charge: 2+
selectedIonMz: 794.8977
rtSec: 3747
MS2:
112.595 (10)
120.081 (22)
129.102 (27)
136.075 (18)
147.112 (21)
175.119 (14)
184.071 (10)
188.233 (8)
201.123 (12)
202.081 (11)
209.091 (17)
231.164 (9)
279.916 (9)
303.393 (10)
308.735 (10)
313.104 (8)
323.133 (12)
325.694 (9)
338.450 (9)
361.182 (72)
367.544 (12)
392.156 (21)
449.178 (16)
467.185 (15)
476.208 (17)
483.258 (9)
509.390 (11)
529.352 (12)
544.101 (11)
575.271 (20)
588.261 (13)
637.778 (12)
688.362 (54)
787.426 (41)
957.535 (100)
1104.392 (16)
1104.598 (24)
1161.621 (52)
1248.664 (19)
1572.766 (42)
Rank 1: EPNSGFGLVLVDGER (near certain)
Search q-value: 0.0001
Protein: Putative multiple pdz domain protein (A0A3Q0KQL5)
Measured neutral mass: 1587.781 Da
Order not fixed by the main ion series: E1-N3, G7-L8, G13-E14
Fragment annotation:
120.08: imm F
175.12: y1
184.07: internal NS-H2O
202.08: internal NS
209.09: b2-H2O
323.13: b3-H2O
361.18: y3
467.19: b5-H2O
476.21: y4
575.27: y5
688.36: y6
787.43: y7
957.54: y9
1104.60: y10
1161.62: y11
1248.66: y12

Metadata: The sample is from Schistosoma mansoni. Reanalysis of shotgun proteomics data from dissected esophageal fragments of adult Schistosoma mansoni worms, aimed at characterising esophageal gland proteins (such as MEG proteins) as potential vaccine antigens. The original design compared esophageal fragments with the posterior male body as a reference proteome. Conditions of this sample: material: esophageal fragment of adult worm; time: adult, 45 days after mouse infection. Digestion of the proteins employed trypsin. Acquisition instrument: Q Exactive HF.